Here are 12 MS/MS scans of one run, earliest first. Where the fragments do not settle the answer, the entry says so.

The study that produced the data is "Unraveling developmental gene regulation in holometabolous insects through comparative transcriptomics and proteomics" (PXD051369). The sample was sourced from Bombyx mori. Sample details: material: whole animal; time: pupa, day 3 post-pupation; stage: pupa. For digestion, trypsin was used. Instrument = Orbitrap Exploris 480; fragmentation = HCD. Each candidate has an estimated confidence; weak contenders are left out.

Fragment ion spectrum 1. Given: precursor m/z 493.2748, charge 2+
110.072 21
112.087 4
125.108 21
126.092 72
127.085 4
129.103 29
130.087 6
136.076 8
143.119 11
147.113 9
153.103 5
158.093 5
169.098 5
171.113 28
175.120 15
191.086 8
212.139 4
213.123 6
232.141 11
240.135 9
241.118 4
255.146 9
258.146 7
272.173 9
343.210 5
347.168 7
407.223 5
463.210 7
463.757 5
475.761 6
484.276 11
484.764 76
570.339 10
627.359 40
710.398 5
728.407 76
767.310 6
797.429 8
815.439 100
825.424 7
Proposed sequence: EKQARPEK [low, 40%]; LGTSPQINR [very low, 10%]
Peaks accounted for (best match):
mz,ion
112.087,imm(R-NH3)
129.103,y1-H2O+
130.087,y1-NH3+
147.113,y1+
240.135,b2-H2O+
241.118,b2-NH3+
258.146,b2+
484.276,p-H2O++
484.764,p-NH3++
710.398,b6+
728.407,y6+

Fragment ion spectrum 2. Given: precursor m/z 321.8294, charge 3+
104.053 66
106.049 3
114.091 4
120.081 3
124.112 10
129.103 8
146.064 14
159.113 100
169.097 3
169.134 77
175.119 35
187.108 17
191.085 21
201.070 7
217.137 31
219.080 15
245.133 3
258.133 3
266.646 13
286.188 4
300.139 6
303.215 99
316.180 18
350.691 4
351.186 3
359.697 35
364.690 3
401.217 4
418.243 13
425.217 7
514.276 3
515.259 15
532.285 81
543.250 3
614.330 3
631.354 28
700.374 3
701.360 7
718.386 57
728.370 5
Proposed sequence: unidentified

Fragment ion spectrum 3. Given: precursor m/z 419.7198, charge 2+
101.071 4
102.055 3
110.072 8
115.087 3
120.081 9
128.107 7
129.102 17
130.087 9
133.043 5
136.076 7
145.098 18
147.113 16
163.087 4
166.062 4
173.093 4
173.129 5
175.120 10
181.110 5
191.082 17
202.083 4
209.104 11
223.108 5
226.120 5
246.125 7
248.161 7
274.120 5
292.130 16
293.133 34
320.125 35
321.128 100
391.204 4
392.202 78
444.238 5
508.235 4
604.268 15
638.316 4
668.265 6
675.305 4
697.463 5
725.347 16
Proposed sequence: ISNFETK [moderate, 75%]
Peaks accounted for:
mz,ion
102.055,imm(E)
120.081,imm(F)
129.102,y1-H2O+
130.087,y1-NH3+
147.113,y1+
173.129,a2+
248.161,y2+
638.316,y5+
675.305,b6-NH3+
725.347,y6+

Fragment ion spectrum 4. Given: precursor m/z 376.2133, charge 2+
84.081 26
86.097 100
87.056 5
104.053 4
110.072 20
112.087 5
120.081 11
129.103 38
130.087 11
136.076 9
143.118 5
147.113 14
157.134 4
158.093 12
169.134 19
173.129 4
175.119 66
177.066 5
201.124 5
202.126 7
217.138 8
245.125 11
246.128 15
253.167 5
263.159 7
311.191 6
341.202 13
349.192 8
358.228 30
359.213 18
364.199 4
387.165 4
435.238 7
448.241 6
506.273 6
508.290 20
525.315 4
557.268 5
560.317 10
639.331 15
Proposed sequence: not identified

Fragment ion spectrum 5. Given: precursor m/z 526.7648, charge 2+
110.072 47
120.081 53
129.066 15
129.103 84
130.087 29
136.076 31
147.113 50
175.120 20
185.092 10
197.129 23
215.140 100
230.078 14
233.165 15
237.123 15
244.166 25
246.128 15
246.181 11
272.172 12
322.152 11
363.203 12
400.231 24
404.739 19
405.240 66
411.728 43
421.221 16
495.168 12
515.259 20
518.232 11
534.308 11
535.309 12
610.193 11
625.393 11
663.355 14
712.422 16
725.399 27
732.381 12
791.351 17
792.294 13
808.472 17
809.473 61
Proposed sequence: no confident match

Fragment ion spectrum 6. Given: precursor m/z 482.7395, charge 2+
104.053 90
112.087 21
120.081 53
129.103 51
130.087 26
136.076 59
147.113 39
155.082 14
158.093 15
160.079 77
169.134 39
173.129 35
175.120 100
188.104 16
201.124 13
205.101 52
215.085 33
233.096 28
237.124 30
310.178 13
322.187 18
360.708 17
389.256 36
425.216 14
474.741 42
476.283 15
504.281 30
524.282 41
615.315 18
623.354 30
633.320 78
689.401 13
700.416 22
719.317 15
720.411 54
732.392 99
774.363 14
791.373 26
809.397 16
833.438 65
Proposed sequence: MTVEDTLR [high, 90%]
Bonds covered: 6 of 7
Peaks accounted for:
mz,ion
104.053,imm(M)
112.087,imm(R-NH3)
158.093,y1-NH3+
173.129,int. TV-CO
175.120,y1+
201.124,int. TV
205.101,a2+
215.085,b2-H2O+
233.096,b2+
389.256,y3+
504.281,y4+
615.315,y5-H2O+
633.320,y5+
732.392,y6+
833.438,y7+

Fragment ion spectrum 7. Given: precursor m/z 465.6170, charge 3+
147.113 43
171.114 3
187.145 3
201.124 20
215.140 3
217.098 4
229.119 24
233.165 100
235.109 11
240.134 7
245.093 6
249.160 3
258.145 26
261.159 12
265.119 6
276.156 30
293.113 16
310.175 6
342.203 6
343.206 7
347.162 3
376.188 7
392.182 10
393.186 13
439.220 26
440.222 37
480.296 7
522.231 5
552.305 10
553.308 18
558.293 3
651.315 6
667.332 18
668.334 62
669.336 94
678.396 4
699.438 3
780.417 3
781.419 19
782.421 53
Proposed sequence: ELVRPTPSLAALK [very low, 30%]; ISISLLKSLYEK with an M+1 precursor [very low, 5%]
Peaks accounted for (best match):
mz,ion
147.113,y1+
215.140,a2+
342.203,b3+
480.296,b4-H2O+
678.396,b6-H2O+
699.438,y7+

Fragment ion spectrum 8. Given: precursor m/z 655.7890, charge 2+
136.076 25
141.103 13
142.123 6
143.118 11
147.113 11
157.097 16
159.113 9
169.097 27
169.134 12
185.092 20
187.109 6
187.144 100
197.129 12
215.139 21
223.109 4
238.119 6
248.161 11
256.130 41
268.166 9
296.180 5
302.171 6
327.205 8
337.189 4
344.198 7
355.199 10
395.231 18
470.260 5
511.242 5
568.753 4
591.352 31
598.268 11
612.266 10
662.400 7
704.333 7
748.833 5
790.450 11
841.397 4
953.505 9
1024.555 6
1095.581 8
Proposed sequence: VNYDDDIWDR [low, 55%]
Peaks accounted for:
mz,ion
136.076,imm(Y)
704.333,y5+

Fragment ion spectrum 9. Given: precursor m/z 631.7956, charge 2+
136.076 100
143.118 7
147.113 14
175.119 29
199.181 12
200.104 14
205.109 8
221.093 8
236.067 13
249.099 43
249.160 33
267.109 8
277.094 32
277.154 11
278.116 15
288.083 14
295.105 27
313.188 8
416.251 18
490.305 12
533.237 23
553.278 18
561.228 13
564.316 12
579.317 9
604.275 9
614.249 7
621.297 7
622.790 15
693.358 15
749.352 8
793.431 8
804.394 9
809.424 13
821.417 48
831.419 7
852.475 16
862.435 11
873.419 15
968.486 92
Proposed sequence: GDDLLQVDMEK [moderate, 75%]
Peaks accounted for:
mz,ion
147.113,y1+
288.083,b3+
621.297,y5+
749.352,y6+
862.435,y7+
Likely interfering peptide: YGGIFM[Oxidation]YPATK (2+), giving b2+ 221.093, b3+ 278.116, y4+ 416.251, y5+ 579.317, y7+ 873.419

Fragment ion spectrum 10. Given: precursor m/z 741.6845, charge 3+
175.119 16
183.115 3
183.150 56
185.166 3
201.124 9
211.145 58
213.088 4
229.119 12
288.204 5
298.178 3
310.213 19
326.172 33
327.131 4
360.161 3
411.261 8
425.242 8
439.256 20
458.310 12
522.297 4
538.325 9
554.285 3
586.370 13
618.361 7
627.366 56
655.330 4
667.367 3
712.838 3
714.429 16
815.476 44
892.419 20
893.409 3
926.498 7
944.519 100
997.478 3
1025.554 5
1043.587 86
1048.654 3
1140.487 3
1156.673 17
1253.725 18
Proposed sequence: NDPIPFDDSQGFTTDELRR [high, 90%]
Bonds covered: 6 of 18
Peaks accounted for:
mz,ion
175.119,y1+
327.131,b3+
655.330,y11++
712.838,y12++
892.419,y15++
997.478,y17++
Likely interfering peptide: IDPLVETQQGLIR (2+), giving b2+ 229.119, y2+ 288.204, b3+ 326.172, b4+ 439.256, y4+ 458.310, b5+ 538.325, y5+ 586.370, b6+ 667.367, y6+ 714.429, y7+ 815.476, y8+ 944.519, y9+ 1043.587, y10+ 1156.673, y11+ 1253.725

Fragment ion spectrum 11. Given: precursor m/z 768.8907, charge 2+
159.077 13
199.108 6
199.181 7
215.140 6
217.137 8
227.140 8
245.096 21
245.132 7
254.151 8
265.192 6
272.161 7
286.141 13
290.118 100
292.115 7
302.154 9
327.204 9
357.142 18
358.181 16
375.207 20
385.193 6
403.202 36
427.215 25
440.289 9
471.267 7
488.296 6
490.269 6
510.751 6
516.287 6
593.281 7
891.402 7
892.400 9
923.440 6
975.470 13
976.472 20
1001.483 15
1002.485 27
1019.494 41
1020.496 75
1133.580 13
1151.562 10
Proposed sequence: none found

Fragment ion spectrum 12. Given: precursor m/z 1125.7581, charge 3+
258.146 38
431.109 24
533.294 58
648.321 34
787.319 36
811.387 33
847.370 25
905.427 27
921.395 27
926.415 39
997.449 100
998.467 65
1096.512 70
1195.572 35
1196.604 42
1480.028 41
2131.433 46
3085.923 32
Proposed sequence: not identified